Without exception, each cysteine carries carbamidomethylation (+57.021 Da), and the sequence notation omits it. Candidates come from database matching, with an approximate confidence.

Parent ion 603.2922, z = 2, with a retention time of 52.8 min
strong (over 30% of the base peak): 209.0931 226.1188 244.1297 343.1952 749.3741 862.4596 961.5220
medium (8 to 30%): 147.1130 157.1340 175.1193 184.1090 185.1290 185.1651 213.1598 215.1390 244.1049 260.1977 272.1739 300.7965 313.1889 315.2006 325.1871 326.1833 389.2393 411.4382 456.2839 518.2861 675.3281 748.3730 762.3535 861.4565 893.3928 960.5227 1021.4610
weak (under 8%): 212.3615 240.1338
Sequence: IAQMSGNTMPR, very strong, 99%
PTMs: none
Intensity explained: 16%
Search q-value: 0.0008
Precursor neutral mass: 1204.570 Da
Fragment assignments:
m/z 157.1340: a2
m/z 175.1193: y1
m/z 185.1290: b2
m/z 272.1739: y2
m/z 313.1889: b3
m/z 675.3281: y6
m/z 762.3535: y7
m/z 893.3928: y8
m/z 1021.4610: y9

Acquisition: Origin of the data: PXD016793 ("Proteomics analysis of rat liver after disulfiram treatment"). The material is from Rattus norvegicus. The sample: strain: Sprague-Dawley; material: liver; treatment: none (standard diet alone); dose: 0 mg/kg body weight; medium: standard diet; time: 12 weeks. Enzyme used for proteolysis: trypsin. Data were collected with HCD fragmentation on Q Exactive.